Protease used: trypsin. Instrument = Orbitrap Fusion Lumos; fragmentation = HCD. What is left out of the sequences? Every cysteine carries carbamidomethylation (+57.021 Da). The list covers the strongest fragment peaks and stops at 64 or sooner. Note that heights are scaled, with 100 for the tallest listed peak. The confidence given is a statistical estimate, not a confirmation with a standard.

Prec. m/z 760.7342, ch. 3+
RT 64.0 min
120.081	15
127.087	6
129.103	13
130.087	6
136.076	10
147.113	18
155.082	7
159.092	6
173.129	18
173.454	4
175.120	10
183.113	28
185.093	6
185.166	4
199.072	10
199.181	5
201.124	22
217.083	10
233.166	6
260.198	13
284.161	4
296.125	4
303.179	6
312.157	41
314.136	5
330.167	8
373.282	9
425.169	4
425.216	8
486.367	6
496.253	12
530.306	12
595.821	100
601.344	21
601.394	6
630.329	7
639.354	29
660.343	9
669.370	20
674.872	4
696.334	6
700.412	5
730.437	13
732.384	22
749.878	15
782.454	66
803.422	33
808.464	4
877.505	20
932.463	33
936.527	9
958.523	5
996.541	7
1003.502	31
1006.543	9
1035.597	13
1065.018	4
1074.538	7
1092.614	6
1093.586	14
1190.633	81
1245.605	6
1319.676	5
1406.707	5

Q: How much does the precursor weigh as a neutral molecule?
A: 2279.181 Da, found by subtracting 1.00728 from the m/z and multiplying the difference by 3.

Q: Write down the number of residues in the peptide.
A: Residue count: 22.

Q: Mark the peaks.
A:
* 175.120 = y1
* 303.179 = y2
* 425.216 = int. PGVGN
* 496.253 = int. PGVGNA
* 530.306 = y4
* 601.344 = y5
* 639.354 = b13++
* 669.370 = b6
* 674.872 = b14++
* 732.384 = y6
* 749.878 = y15++
* 782.454 = b7
* 803.422 = y7
* 932.463 = y8
* 936.527 = b9
* 1003.502 = y9
* 1035.597 = b10
* 1074.538 = y10
* 1092.614 = b11
* 1245.605 = y12

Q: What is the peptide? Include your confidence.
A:
* NADRVILPGVGNAAEAMANLQR (prob. 0.99)
Probable co-eluting peptide: LSEPSEFEDIIIK (2+, m/z 760.40): y1 147.113, b2 201.124, y2 260.198, b3 330.167, y3 373.282, y4 486.367, y5 601.394, y6 730.437, y7 877.505, y8 1006.543, y9 1093.586, y10 1190.633, y11 1319.676, y12 1406.707